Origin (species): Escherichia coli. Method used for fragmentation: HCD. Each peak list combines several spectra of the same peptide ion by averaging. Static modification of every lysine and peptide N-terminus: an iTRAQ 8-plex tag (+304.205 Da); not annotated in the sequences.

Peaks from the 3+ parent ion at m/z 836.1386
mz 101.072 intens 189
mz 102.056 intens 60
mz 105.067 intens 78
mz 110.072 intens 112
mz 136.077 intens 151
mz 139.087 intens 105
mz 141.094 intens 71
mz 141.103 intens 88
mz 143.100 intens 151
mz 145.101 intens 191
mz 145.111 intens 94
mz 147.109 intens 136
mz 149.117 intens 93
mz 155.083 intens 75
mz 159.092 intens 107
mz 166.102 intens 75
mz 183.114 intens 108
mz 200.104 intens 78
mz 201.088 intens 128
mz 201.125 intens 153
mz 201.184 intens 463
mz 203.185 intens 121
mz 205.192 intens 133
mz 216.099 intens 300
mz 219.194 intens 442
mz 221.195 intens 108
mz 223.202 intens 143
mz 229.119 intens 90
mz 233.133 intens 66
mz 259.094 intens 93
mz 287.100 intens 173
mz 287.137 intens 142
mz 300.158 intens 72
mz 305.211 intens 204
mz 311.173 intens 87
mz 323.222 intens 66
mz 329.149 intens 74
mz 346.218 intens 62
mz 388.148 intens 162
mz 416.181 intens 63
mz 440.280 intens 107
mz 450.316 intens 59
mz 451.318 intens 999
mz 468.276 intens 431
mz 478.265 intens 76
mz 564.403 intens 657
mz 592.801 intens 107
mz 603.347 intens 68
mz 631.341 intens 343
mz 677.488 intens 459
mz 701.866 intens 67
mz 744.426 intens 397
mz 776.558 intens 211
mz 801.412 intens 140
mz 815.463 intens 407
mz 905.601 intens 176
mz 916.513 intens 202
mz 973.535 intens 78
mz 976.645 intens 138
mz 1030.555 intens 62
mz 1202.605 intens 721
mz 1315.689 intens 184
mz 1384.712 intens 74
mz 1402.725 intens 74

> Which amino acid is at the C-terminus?
Lysine [K].

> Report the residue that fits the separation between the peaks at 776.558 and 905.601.
A residue mass of 129.043, that of glutamate (E), matches the observed gap of 129.043.

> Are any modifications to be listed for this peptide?
No.

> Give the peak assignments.
mz,ion
451.32,y1 +K
564.40,y2 +L
677.49,y3 +L
776.56,y4 +V
905.60,y5 +E
976.65,y6 +A
468.28,b1 +Y
631.34,b2 +Y
744.43,b3 +L
815.46,b4 +A
916.51,b5 +T
973.54,b6 +G
1030.56,b7 +G
1202.61,b9 +GD
1315.69,b10 +I
1402.73,b11 +S
1384.71,b11-H2O
440.28,a1
603.35,a2
183.11,int IS-H2O
200.10,int QA
201.09,int AE
201.13,int IS
216.10,int SQ
229.12,int DI
287.10,int GGGD
287.14,int SQA
300.16,int AEV
329.15,int QAE
416.18,int SQAE
101.07,immonium Q
102.06,immonium E
136.08,immonium Y
305.21,whole tag

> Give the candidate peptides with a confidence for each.
YYLATGGGDISQAEVLLK
Certainty: confident
Other possibilities: -

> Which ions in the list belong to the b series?
b1, b2, b3, b4, b5, b6, b7, b9, b10 and b11.

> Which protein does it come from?
Modulator of FtsH protease HflC (hflC, P0ABC3), residues 103 to 120.